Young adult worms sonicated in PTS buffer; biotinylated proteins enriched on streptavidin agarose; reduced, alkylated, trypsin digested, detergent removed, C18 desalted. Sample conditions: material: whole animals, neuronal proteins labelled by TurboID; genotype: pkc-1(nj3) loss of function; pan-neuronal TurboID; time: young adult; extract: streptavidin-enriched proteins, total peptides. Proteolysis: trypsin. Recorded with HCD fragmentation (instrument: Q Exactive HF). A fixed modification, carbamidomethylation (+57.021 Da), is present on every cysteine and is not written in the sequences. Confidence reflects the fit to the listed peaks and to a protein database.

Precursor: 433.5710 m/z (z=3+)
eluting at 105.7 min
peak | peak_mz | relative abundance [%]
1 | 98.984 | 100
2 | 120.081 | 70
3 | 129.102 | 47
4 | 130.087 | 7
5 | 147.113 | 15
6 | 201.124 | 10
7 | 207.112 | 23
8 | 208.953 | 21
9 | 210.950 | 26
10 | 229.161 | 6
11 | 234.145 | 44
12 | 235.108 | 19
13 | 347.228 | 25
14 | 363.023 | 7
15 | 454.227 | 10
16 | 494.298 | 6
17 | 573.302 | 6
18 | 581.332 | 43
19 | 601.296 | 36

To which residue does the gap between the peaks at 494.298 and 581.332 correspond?
The gap equals 87.034 and corresponds to serine (S), which has a residue mass of 87.032.

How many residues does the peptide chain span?
11 residues long.

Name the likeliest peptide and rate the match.
EVKDFVSFISK
Probability: 0.99

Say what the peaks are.
120.081 imm. F, 129.102 y1-H2O, 130.087 y1-NH3, 147.113 y1, 201.124 a2, 207.112 int(SF-CO), 234.145 y2, 235.108 int(SF), 347.228 y3, 454.227 b4-H2O, 494.298 y4, 581.332 y5, 601.296 b5-H2O

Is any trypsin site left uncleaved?
It contains 1, located after K3.

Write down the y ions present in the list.
y1, y2, y3, y4 and y5.

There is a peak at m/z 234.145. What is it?
The identity of the m/z 234.145 peak is y2: the last 2 residues (SK), charge 1+.

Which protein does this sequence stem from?
Protein disulfide-isomerase (pdi-3, G5ED07), residues 457 to 467.